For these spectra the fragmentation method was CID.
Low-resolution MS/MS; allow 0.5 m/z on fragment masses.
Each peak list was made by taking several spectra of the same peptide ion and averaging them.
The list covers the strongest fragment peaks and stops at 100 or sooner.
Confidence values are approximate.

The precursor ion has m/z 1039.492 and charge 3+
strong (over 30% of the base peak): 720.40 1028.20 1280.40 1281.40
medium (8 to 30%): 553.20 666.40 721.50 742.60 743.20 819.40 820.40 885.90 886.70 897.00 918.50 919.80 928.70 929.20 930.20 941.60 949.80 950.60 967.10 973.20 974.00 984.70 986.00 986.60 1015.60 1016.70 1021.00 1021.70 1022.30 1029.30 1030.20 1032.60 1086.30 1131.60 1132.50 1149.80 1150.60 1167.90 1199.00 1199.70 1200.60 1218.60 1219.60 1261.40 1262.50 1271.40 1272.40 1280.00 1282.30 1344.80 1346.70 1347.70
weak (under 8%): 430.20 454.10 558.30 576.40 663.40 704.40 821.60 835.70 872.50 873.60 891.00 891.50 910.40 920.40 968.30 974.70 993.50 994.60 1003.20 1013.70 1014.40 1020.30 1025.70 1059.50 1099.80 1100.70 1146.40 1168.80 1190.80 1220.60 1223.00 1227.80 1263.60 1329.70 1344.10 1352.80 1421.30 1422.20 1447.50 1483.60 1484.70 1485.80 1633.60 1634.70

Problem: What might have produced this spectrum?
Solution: AENDKPQYLSDWWHQSVNVVGSYHTR (confidence 99%)

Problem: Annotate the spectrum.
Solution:
  576.40 y_4
  663.40 y_5
  720.40 y_6
  819.40 y_7
  918.50 y_8
  1032.60 y_9
  1131.60 y_10
  1218.60 y_11
  1346.70 y_12
  1483.60 y_13
  742.60 y_13++
  835.70 y_14++
  928.70 y_15++
  986.00 y_16++
  1086.30 y_18++
  1167.90 y_19++
  1280.40 y_21++
  430.20 b_4
  1059.50 b_9
  1146.40 b_10
  1261.40 b_11
  1447.50 b_12
  1633.60 b_13
  885.90 b_14++
  949.80 b_15++
  993.50 b_16++
  1149.80 b_19++
  1199.00 b_20++
  1227.80 b_21++
  1352.80 b_23++
  1421.30 b_24++
  1329.70 y_12-NH3
  1271.40 b_22++ or y_21-H2O++
  721.50 y_6 13C
  820.40 y_7 13C
  1132.50 y_10 13C
  1219.60 y_11 13C
  1262.50 b_11 13C
  1347.70 y_12 13C
  1484.70 y_13 13C
  1634.70 b_13 13C

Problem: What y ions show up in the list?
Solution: y4, y5, y6, y7, y8, y9, y10, y11, y12, y13, y14, y15, y16, y18, y19 and y21.

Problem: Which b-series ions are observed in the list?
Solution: b4, b9, b10, b11, b12, b13, b14, b15, b16, b19, b20, b21, b23 and b24.